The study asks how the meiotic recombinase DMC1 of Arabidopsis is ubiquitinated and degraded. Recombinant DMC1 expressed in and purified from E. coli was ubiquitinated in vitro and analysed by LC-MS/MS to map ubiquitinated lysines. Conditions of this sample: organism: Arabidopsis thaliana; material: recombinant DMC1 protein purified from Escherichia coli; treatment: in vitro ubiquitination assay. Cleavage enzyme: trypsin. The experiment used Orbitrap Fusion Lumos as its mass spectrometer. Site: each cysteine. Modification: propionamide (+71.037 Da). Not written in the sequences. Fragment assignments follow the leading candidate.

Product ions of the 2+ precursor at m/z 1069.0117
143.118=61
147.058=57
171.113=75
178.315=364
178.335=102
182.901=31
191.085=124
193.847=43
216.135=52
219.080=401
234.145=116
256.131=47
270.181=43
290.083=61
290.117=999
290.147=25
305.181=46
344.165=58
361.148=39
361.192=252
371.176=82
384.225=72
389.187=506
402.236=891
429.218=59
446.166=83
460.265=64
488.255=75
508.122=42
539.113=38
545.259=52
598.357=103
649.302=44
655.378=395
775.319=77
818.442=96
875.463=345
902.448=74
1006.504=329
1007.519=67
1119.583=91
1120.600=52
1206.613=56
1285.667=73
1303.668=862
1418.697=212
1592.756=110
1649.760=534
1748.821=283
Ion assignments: 143.118 internal AV-CO, 171.113 internal AV, 191.085 a2, 216.135 y2-H2O, 219.080 b2, 234.145 y2, 256.131 internal PAS, 270.181 internal AVV, 290.083 internal CD, 290.117 b3, 305.181 y3, 361.192 a4, 371.176 b4-H2O, 384.225 y4-H2O, 389.187 b4, 402.236 y4, 429.218 internal PSIM, 488.255 b5, 598.357 y6, 649.302 internal PSIMGY, 655.378 y7, 818.442 y8, 875.463 y9, 1006.504 y10, 1119.583 y11, 1206.613 y12, 1285.667 y13-H2O, 1303.668 y13, 1418.697 y14, 1592.756 y15, 1649.760 y16, 1748.821 y17
Possible sequences:
1. SMAVVGCDPSIMGYGPVPASK: 99%
Formula: C92H149N23O29S3
Calculated monoisotopic mass: 2136.0054 Da
Intensity explained: 86%
Backbone bonds with an ion: 17 of 20
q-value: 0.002